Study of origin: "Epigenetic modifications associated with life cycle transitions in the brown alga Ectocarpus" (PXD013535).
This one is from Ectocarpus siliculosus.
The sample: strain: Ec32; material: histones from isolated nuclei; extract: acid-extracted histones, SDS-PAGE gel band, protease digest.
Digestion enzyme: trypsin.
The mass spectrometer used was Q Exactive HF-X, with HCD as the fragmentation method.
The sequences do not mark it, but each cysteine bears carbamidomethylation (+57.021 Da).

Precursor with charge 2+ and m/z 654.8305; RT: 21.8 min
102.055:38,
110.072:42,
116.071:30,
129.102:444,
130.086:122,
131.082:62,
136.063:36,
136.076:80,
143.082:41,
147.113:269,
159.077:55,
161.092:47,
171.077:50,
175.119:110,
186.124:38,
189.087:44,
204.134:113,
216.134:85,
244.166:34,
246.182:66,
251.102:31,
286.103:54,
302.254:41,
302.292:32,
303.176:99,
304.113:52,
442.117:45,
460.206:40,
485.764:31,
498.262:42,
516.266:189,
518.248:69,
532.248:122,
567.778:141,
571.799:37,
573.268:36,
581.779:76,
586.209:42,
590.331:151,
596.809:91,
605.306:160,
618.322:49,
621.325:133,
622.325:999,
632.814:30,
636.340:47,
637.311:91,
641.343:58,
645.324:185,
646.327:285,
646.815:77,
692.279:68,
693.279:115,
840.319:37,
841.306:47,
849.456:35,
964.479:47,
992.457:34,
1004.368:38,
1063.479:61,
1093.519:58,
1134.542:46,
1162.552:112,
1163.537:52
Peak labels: 102.055 = imm(E), 129.102 = y1-H2O, 130.086 = y1-NH3, 147.113 = y1, 216.134 = b2, 246.182 = y2, 460.206 = b4, 532.248 = b9++, 573.268 = b10-NH3++, 581.779 = b10++, 646.327 = prec-NH3++, 849.456 = y7, 964.479 = y8, 992.457 = b8, 1063.479 = b9, 1093.519 = y9, 1162.552 = b10
Assignment: SKEDDRFNAVK (confident)
PTMs: none; Molecular formula: C55H89N17O20; Theoretical neutral mass: 1307.6470 Da; Mass error: -0.4 ppm; Bonds covered: 6 of 10; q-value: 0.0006; From protein: Soluble NSF Attachment Protein (SNAP) Receptor (SNARE) (SNR14, D8LE18); Residues: 39-49; Taxon: Ectocarpus siliculosus; Precursor neutral mass: 1307.646 Da; Residues the ladder does not order: S1-K2, D5-N8